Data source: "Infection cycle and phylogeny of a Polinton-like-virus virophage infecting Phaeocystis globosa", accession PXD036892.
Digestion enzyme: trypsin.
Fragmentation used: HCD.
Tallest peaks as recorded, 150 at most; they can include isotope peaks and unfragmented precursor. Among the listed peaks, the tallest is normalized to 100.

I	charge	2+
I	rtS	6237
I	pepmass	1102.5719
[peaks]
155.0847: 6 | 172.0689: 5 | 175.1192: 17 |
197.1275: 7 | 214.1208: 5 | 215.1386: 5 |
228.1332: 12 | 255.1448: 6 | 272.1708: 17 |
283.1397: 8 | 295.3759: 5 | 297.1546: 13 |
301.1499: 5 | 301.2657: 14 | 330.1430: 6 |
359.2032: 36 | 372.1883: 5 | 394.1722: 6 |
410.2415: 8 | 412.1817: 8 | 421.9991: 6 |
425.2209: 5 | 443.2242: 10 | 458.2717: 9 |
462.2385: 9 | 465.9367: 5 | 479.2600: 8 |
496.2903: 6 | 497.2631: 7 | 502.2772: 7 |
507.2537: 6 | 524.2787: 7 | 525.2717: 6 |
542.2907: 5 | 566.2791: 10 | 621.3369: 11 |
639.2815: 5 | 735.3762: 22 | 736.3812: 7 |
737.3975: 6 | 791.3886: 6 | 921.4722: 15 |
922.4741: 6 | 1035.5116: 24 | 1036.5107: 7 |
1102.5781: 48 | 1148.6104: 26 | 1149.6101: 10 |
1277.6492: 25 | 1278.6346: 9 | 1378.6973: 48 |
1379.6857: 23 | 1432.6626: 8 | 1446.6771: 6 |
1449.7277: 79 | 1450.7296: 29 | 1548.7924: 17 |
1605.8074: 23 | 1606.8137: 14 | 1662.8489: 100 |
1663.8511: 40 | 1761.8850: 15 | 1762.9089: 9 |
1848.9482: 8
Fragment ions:
175.1192,y1
272.1708,y2
359.2032,y3
458.2717,y4
621.3369,y5
735.3762,y6
921.4722,y8
1035.5116,y9
1148.6104,y10
1277.6492,y11
1378.6973,y12
1449.7277,y13
1548.7924,y14
1605.8074,y15
1662.8489,y16
1761.8850,y17
1848.9482,y18
443.2242,b5
542.2907,b6
255.1448,y2-17
425.2209,b5-18
524.2787,b6-18
525.2717,b6-17
737.3975,b9-18
228.1332,int LN
283.1397,int NSV-18
301.1499,int NSV
736.3812,y6 isotope
922.4741,y8 isotope
1036.5107,y9 isotope
1149.6101,y10 isotope
1450.7296,y13 isotope
1606.8137,y15 isotope
1663.8511,y16 isotope
Top hit: GALNSVGGVATEINSVNYVSPR
Certainty: 99%
Elemental formula: C94H154N28O33 | Monoisotopic mass: 2203.1233 Da | Matched intensity: 71% | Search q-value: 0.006 | Measured neutral mass: 2203.129 Da | Cleavage: one end was not made by the enzyme | Residues the ladder does not order: G1-N4, S15-V16